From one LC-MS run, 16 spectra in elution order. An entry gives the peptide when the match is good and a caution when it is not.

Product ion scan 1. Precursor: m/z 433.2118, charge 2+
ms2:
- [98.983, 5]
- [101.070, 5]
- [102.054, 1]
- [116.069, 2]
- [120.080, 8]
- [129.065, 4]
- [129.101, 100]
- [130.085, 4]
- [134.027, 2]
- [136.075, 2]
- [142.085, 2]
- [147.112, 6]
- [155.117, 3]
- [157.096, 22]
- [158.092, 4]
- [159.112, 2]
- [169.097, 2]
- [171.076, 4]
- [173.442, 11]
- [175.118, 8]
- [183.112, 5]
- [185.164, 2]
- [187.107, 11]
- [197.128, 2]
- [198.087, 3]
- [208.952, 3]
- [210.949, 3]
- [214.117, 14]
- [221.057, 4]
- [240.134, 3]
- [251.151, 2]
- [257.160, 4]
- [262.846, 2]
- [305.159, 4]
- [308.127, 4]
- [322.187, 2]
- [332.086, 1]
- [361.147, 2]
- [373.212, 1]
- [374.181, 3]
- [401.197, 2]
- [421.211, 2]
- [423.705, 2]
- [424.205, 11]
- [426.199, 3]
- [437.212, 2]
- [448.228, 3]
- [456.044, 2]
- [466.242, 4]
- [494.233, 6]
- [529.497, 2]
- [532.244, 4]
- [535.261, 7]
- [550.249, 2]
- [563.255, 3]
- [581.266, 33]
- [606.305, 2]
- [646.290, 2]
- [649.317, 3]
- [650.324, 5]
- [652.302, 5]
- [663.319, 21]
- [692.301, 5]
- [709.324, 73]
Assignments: 175.12 y1, 322.19 y2, 437.21 y3, 494.23 y4, 581.27 y5, 652.30 y6, 709.32 y7, 157.10 b2, 214.12 b3, 158.09 y1-NH3, 305.16 y2-NH3, 563.26 y5-H2O, 692.30 y7-NH3, 129.10 a2, 424.21 precursor-H2O^2, 101.07 internal GA-CO, 129.07 internal GA, 120.08 imm(F)
Peptide call: GVGASGS(+27.99)FR [very likely]
Formula: C36H56N12O13
Share of listed intensity explained: 65%

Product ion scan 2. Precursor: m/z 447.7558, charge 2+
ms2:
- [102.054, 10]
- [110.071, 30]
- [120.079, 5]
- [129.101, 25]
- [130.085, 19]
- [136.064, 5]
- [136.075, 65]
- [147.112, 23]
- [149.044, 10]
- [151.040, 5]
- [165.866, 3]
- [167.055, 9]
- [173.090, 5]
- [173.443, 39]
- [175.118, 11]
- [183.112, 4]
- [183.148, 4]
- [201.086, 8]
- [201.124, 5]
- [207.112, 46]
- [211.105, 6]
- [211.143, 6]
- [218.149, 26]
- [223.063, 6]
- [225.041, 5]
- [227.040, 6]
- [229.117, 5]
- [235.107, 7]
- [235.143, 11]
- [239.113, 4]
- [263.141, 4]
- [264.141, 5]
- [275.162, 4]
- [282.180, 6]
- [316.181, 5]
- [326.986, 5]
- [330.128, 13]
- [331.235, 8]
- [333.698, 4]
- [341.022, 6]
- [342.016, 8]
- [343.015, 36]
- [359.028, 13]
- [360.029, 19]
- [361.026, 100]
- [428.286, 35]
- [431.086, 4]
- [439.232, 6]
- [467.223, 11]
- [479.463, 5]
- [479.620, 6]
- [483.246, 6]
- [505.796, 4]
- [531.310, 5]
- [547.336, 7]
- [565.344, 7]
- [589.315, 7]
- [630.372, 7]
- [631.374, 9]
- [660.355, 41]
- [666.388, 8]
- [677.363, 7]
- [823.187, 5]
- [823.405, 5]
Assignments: 147.11 y1, 218.15 y2, 331.24 y3, 428.29 y4, 565.34 y5, 666.39 y6, 333.70 y6^2, 229.12 b2, 467.22 b4, 677.36 b6, 129.10 y1-H2O, 130.09 y1-NH3, 211.11 b2-H2O, 201.12 a2, 282.18 internal PLA, 110.07 imm(H)
Peptide call: (+27.99)-VTTHPLAK [likely]; VT(+27.99)THPLAK [long shot]
Same sequence; the site is what is uncertain.

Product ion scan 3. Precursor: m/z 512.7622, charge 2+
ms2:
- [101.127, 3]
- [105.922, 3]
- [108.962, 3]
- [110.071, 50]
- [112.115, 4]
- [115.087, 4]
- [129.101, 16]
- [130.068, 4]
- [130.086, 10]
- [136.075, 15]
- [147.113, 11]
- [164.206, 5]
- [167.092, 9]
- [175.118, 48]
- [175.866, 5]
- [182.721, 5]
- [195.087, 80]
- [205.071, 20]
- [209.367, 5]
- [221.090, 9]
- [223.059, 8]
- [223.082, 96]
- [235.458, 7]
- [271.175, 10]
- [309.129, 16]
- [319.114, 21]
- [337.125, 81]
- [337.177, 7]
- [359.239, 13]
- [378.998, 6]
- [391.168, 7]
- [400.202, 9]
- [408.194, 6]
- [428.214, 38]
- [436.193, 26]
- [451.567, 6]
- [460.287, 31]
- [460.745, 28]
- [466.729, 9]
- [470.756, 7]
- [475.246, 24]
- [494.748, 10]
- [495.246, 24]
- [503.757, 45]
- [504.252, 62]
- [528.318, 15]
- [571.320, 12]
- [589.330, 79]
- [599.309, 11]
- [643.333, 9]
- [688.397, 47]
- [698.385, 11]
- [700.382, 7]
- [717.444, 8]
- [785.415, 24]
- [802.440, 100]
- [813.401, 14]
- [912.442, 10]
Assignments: 175.12 y1, 359.24 y3, 460.29 y4, 589.33 y5, 688.40 y6, 802.44 y7, 223.08 b2, 337.13 b3, 436.19 b4, 271.18 y2-NH3, 571.32 y5-H2O, 785.42 y7-NH3, 205.07 b2-H2O, 319.11 b3-H2O, 195.09 a2, 309.13 a3, 503.76 precursor-H2O^2, 504.25 precursor-NH3^2, 110.07 imm(H)
Peptide call: (+27.99)-GHNVETALR [very likely]
Formula: C42H69N15O15
Share of listed intensity explained: 69%

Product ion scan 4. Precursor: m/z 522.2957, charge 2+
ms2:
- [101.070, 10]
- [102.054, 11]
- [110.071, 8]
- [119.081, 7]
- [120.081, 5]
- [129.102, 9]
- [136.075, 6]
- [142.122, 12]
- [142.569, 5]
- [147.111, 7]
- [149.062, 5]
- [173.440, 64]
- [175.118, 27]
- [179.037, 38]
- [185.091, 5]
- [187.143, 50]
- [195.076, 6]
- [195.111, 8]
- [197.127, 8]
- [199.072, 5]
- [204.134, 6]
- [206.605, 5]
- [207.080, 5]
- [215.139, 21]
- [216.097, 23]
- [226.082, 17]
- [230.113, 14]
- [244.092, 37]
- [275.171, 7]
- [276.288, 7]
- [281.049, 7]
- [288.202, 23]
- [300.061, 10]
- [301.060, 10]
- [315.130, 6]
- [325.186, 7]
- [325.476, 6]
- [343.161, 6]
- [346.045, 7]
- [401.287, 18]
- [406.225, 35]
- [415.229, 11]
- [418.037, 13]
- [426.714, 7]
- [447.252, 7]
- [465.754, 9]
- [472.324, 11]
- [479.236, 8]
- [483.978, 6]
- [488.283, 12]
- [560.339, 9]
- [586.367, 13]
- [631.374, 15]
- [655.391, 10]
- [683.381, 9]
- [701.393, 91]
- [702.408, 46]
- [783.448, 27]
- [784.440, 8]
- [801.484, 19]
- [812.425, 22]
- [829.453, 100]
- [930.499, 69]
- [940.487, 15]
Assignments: 175.12 y1, 288.20 y2, 401.29 y3, 472.32 y4, 586.37 y5, 701.39 y6, 829.45 y7, 415.23 y7^2, 930.50 y8, 465.75 y8^2, 215.14 b2, 683.38 y6-H2O, 812.43 y7-NH3, 406.23 y7-H2O^2, 197.13 b2-H2O, 325.19 b3-H2O, 187.14 a2, 216.10 internal QS(+27.99)-CO, 226.08 internal QS(+27.99)-H2O, 230.11 internal TQ, 244.09 internal QS(+27.99), 101.07 imm(Q)
Peptide call: ITQS(+27.99)NAILR [very likely]
Formula: C44H78N14O15
Share of listed intensity explained: 56%

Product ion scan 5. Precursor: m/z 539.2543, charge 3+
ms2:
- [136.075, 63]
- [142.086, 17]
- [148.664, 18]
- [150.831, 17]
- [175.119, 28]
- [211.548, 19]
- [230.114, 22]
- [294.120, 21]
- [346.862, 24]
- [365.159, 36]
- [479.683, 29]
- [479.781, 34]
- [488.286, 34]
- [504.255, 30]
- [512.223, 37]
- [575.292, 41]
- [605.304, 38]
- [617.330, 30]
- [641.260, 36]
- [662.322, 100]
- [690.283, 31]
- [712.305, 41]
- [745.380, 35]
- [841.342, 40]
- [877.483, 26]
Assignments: 175.12 y1, 504.26 y4, 575.29 y5, 662.32 y6, 294.12 b2, 365.16 b3, 512.22 b4, 641.26 b5, 712.31 b6, 841.34 b7
Peptide call: (+27.99)-HQAFEAELSANQSR [very likely]
Formula: C67H102N22O25
Share of listed intensity explained: 48%

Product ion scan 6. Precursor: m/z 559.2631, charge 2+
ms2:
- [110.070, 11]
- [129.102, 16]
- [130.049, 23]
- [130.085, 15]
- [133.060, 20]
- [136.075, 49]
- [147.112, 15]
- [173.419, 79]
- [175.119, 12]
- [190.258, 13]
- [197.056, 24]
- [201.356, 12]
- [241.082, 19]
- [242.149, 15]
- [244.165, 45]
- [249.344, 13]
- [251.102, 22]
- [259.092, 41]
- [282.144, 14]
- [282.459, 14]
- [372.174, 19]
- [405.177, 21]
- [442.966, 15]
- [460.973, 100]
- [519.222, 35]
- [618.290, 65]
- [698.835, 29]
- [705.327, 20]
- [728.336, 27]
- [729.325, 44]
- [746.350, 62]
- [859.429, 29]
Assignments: 147.11 y1, 244.17 y2, 405.18 y3, 519.22 y4, 618.29 y5, 746.35 y6, 859.43 y7, 130.05 b1, 259.09 b2, 372.17 b3, 129.10 y1-H2O, 130.09 y1-NH3, 729.33 y6-NH3, 241.08 b2-H2O, 242.15 internal IQ
Peptide call: [+27.9949]-TEIQVNC[+58.0055]PK [long shot]

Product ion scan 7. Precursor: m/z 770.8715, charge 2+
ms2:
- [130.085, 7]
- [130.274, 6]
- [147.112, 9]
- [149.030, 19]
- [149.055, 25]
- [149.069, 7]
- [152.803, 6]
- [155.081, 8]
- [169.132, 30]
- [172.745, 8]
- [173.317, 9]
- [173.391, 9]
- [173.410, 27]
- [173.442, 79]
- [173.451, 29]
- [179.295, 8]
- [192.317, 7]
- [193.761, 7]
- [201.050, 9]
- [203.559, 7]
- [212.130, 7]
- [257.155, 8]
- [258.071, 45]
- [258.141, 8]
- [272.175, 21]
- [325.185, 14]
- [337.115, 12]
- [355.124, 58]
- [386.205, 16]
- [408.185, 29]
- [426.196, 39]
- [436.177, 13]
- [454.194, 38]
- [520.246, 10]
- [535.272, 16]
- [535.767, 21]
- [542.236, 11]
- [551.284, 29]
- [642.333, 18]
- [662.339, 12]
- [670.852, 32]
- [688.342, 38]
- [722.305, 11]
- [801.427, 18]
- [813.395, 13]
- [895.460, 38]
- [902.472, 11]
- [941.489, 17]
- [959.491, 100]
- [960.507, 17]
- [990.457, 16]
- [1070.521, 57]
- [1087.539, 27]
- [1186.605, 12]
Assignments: 147.11 y1, 551.28 y4, 688.34 y5, 801.43 y6, 902.47 y7, 959.49 y8, 1087.54 y9, 1186.61 y10, 642.33 y11^2, 670.85 y12^2, 201.05 b2, 258.07 b3, 355.12 b4, 454.19 b5, 990.46 b10, 130.09 y1-NH3, 258.14 y2-NH3, 386.21 y3-H2O, 941.49 y8-H2O, 1070.52 y9-NH3, 535.27 y9-H2O^2, 535.77 y9-NH3^2, 662.34 y12-NH3^2, 337.12 b4-H2O, 436.18 b5-H2O, 722.31 b8-H2O, 426.20 a5, 155.08 internal GP, 325.19 internal PVQ, 542.24 internal HFEQ
Peptide call: (+27.99)-GDGPVQGTIHFEQK [very likely]
Formula: C67H101N19O23
Share of listed intensity explained: 63%

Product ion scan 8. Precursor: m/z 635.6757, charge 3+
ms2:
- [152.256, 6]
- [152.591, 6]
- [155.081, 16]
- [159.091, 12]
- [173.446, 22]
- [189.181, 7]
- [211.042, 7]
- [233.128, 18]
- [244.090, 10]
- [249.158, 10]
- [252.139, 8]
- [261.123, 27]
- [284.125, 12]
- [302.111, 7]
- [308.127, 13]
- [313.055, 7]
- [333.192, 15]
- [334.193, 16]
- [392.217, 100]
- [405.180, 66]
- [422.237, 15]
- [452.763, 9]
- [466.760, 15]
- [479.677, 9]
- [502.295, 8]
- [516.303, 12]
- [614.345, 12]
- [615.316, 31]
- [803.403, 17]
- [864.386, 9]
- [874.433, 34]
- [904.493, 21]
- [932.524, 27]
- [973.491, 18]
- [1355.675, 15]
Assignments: 308.13 y2, 405.18 y3, 615.32 y5, 803.40 y7, 874.43 y8, 973.49 y9, 1355.68 y13, 904.49 y18^2, 155.08 b2, 252.14 b3, 422.24 b5, 932.52 b10, 466.76 b10^2, 516.30 b11^2, 284.13 internal PGE
Peptide call: PGPGIKPGEVVATSPLPC[+58.0055]K [very likely]

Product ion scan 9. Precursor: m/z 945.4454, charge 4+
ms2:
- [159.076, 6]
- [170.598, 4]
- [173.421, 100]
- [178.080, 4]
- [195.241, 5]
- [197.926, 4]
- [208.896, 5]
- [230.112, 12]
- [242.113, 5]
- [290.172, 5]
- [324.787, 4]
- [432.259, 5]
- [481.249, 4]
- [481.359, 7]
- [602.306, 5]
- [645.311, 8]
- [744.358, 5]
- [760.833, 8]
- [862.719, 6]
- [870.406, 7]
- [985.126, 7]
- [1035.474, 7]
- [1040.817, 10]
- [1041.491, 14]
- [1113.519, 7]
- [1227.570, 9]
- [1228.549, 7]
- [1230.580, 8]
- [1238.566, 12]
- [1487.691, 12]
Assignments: 432.26 y4, 870.41 y7, 1113.52 y9, 1227.57 y10, 1487.69 y12, 744.36 y12^2, 1238.57 y20^2, 1040.82 y26^3, 159.08 b2, 230.11 b3, 645.31 internal PAPNHQ
Peptide call: SAAATSAVPAPNHQPEVFC[+58.0055]NQIFINNEWHDAVSR [very likely]

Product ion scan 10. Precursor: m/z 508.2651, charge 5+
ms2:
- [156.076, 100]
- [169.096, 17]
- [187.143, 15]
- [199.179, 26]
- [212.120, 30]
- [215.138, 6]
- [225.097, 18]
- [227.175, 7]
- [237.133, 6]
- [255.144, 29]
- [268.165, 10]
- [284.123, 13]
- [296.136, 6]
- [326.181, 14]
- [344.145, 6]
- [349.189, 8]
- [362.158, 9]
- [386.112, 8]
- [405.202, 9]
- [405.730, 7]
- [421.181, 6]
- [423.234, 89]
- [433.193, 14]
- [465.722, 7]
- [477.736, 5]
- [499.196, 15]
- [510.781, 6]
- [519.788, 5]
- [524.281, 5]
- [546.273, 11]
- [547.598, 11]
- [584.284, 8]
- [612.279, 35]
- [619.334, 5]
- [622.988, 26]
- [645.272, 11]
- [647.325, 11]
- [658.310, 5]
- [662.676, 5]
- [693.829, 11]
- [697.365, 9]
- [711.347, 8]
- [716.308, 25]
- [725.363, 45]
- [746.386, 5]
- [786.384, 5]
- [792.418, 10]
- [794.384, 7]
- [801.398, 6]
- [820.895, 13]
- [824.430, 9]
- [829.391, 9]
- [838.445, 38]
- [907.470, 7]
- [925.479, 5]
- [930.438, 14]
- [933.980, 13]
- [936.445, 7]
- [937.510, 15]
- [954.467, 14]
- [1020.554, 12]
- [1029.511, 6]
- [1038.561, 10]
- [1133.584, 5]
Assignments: 156.08 y1, 255.14 y2, 326.18 y3, 423.23 y4, 212.12 y4^2, 524.28 y5, 786.38 y7, 954.47 y9, 477.74 y9^2, 658.31 y12^2, 693.83 y13^2, 227.18 b2, 612.28 b5, 725.36 b6, 838.45 b7, 937.51 b8, 1038.56 b9, 519.79 b9^2, 792.42 b14^2, 933.98 b17^2, 622.99 b17^3, 237.13 y2-H2O, 936.45 y9-H2O, 1020.55 b9-H2O, 510.78 b9-H2O^2, 199.18 a2, 584.28 a5, 697.37 a6, 169.10 internal PA, 187.14 internal TL-CO, 215.14 internal TL, 225.10 internal SH, 268.17 internal PAV, 284.12 internal PAD, 296.14 internal ASH, 344.15 internal SHH-H2O, 362.16 internal SHH, 386.11 internal SHC[+58.0055], 421.18 internal HPAD, 433.19 internal ASHH, 499.20 internal LSHC[+58.0055]
Peptide call: LLSHC[+58.0055]LLVTLASHHPADFTPAVH [very likely]

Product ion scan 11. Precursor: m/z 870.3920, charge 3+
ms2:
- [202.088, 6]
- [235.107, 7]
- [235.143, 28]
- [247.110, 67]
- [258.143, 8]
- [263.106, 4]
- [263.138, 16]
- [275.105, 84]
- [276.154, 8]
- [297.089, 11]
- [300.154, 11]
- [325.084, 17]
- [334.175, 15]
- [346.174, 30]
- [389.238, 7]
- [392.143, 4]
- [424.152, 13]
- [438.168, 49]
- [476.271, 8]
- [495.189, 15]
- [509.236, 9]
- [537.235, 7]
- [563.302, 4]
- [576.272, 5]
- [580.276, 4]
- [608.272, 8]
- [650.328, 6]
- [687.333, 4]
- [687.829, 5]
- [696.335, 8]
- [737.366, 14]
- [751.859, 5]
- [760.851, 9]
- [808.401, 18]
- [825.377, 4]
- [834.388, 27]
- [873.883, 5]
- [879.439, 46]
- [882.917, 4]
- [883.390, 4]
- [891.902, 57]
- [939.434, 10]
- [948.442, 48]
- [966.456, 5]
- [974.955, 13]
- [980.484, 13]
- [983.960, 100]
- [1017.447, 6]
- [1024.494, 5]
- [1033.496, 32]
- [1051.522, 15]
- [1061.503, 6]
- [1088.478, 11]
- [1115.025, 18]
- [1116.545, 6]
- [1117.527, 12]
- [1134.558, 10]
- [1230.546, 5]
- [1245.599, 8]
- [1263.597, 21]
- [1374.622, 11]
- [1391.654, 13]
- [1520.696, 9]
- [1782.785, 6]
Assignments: 1061.50 y8-NH3
Peptide call: FTWSM(+15.99)KTTSSMEPNEMMREIR at M+1 [long shot]

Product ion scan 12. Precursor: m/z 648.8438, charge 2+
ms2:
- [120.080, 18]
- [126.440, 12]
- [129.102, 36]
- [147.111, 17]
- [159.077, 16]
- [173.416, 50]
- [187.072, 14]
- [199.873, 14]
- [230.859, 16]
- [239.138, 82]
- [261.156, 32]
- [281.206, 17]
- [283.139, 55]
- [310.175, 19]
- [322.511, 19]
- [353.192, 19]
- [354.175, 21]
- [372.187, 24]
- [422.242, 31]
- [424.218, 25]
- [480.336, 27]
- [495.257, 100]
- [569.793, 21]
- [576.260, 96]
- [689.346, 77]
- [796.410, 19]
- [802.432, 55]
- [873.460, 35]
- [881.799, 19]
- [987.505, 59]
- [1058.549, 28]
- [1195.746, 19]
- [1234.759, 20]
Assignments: 147.11 y1, 261.16 y2, 576.26 y5, 689.35 y6, 802.43 y7, 873.46 y8, 987.51 y9, 1058.55 y10, 239.14 b2, 310.18 b3, 424.22 b4, 495.26 b5, 129.10 y1-H2O, 372.19 y3-H2O, 569.79 y11-NH3^2, 159.08 internal GE-CO, 187.07 internal GE, 283.14 internal PAN, 354.18 internal PANA
Peptide call: (+27.99)-LPANALLGEENK [very likely]
Formula: C56H93N15O20
Share of listed intensity explained: 73%

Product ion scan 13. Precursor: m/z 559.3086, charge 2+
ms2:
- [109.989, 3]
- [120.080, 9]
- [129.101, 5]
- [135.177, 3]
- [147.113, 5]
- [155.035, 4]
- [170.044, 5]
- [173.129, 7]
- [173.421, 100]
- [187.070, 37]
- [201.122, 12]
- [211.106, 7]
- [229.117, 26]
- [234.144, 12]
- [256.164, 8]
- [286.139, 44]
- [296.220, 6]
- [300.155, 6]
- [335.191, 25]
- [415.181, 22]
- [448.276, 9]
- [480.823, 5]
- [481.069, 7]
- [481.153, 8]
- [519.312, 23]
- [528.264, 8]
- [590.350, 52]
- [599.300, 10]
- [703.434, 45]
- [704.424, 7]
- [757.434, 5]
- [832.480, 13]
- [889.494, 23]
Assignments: 147.11 y1, 234.14 y2, 335.19 y3, 448.28 y4, 519.31 y5, 590.35 y6, 703.43 y7, 832.48 y8, 889.49 y9, 229.12 b2, 286.14 b3, 415.18 b4, 528.26 b5, 599.30 b6, 129.10 y1-H2O, 211.11 b2-H2O, 201.12 a2, 187.07 internal GE, 256.16 internal IAA, 300.16 internal LGE
Peptide call: (+27.99)-SLGEIAALTSK [very likely]
Formula: C48H84N12O18
Share of listed intensity explained: 70%

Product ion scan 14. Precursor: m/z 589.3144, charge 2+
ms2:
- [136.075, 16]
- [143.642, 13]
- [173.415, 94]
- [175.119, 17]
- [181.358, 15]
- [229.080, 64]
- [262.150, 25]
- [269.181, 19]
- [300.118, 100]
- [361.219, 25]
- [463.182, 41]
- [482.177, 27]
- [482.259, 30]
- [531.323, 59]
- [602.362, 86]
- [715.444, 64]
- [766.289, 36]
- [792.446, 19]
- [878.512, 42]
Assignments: 175.12 y1, 262.15 y2, 361.22 y3, 531.32 y5, 602.36 y6, 715.44 y7, 878.51 y8, 229.08 b2, 300.12 b3, 463.18 b4, 136.08 imm(Y)
Peptide call: (+27.99)-EAAYLAGLVSR [very likely]
Formula: C52H84N14O17
Share of listed intensity explained: 68%

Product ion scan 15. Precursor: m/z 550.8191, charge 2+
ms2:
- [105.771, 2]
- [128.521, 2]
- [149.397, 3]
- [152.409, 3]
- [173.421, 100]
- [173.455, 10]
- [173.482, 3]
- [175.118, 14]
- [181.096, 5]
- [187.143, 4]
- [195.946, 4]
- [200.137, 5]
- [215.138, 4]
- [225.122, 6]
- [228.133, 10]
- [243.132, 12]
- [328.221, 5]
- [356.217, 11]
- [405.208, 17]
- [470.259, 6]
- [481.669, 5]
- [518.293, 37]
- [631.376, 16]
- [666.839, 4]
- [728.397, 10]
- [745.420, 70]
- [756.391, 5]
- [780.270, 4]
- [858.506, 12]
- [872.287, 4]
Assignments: 175.12 y1, 405.21 y3, 518.29 y4, 631.38 y5, 745.42 y6, 858.51 y7, 243.13 b2, 356.22 b3, 470.26 b4, 728.40 y6-NH3, 225.12 b2-H2O, 215.14 a2, 328.22 a3, 200.14 internal IN-CO, 228.13 internal IN
Peptide call: (+27.99)-TLINILTER [very likely]
Formula: C48H85N13O16
Share of listed intensity explained: 60%

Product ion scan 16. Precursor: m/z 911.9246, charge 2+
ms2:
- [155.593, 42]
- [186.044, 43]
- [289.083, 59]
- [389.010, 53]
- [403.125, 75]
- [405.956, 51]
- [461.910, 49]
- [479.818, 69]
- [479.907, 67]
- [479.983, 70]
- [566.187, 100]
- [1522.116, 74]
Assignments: none
Peptide call: unknown

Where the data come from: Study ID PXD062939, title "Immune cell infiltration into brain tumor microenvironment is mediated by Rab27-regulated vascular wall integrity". Origin (species): Mus musculus. Experimental condition: genotype: Rab27a/b double heterozygous; time: 3 months of age. Protease for the digest: trypsin. Measurements were performed with Orbitrap Fusion as the instrument.